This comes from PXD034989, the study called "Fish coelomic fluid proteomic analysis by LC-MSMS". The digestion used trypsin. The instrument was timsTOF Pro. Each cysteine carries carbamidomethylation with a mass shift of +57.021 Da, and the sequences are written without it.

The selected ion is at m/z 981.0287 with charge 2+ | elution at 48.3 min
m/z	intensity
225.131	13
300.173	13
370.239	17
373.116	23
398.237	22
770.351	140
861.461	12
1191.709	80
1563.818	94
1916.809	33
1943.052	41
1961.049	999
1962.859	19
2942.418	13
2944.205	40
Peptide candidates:
1. LQGVPCDPPPKVENAIVK (prob. 0.60)
Interpreted peaks: 1961.05 -> parent; 770.35 -> b7; 1563.82 -> y14; 1191.71 -> y11; 373.12 -> int PCD; 398.24 -> b4